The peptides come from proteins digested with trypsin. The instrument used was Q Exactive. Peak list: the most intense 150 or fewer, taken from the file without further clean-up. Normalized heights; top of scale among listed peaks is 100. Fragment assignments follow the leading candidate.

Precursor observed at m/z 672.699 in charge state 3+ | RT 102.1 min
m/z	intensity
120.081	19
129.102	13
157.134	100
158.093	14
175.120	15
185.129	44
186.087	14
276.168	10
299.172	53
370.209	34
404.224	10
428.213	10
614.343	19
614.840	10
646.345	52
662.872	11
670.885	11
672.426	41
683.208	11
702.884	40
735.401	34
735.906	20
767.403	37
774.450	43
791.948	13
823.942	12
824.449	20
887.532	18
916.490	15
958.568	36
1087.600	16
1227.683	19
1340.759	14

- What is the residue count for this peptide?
  It contains 18 residues.

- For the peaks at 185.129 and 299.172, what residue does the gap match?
  Measured gap 114.043 versus residue mass 114.043: a match to asparagine (N).

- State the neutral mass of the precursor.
  2015.075 Da, obtained as 3 × (m/z − 1.00728).

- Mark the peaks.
  157.134 a2 | 158.093 y1-NH3 | 175.120 y1 | 185.129 b2 | 186.087 internal NA | 276.168 y2 | 299.172 b3 | 370.209 b4 | 404.224 y3 | 428.213 internal NALE | 646.345 y5 | 670.885 y12-CH4SO²⁺ | 702.884 y12²⁺ | 735.401 y13-CH4SO²⁺ | 735.906 y13-CH4SO²⁺ M+1 | 767.403 y13²⁺ | 774.450 y6 | 791.948 y14-CH4SO²⁺ | 823.942 y14²⁺ | 824.449 y14²⁺ M+1 | 887.532 y7 | 916.490 y16²⁺ | 958.568 y8 | 1087.600 y9 | 1340.759 y12-CH4SO

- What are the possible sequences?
  AINALELGM[Oxidation]EALKEIQTR
Confidence: 0.99

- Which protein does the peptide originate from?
  Acetylornithine deacetylase (A0A3Q7HRC7), residues 248 to 265; number of other genes with the same peptide: 1.

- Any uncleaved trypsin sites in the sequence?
  The peptide has 1, after K13.